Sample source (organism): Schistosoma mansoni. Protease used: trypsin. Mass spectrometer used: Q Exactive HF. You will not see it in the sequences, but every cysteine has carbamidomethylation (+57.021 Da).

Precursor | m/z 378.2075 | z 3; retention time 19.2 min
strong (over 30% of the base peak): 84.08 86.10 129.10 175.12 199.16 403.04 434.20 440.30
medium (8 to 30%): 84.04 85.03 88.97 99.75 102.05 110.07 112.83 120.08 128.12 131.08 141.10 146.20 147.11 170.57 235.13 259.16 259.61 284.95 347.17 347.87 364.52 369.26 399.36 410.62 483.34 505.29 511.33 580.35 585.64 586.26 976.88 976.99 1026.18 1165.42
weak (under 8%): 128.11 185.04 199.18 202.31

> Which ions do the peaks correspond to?
86.10: immonium L/I; 120.08: b2-NH3++; 175.12: y1+; 347.17: y3+; 369.26: b3+; 434.20: y4+; 440.30: b4+; 483.34: a5+; 511.33: b5+; 580.35: b6-H2O+

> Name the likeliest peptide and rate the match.
RVIAASTSGDR (confidence 0.99)

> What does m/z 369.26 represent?
For m/z 369.26, the assignment is b3+: the first 3 residues (RVI), charge 1+.

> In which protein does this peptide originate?
Titin (A0A5K4F423), residues 3338 to 3348.